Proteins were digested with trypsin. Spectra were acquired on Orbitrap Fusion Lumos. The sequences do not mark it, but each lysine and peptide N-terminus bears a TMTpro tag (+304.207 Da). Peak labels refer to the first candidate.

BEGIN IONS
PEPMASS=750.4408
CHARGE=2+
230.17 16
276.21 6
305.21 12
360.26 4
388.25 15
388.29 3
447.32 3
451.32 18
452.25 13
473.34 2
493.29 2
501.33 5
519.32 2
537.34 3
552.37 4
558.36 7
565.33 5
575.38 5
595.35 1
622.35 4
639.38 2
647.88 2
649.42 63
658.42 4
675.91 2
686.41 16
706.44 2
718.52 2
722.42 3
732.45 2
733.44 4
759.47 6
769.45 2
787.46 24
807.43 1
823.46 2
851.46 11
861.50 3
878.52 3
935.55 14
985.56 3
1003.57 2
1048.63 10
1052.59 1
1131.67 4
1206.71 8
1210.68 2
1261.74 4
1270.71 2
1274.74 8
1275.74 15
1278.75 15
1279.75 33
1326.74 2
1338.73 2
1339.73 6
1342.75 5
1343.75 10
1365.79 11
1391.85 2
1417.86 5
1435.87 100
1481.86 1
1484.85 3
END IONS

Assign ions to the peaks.
305.21: intact tag | 451.32: y(1) | 452.25: b(1) | 501.33: b(2)-CH4SO | 537.34: a(2) | 552.37: y(2) | 558.36: b(3)-CH4SO | 565.33: b(2) | 622.35: b(3) | 649.42: y(3) | 686.41: b(4)-CH4SO | 732.45: y(4)-H2O | 733.44: y(4)-NH3 | 787.46: b(5)-CH4SO | 823.46: a(5) | 851.46: b(5) | 861.50: y(5)-NH3 | 878.52: y(5) | 935.55: y(6) | 985.56: b(7)-CH4SO | 1048.63: y(7)

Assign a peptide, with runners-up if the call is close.
M(+15.99)LGQTPTK
How sure: confident, 99%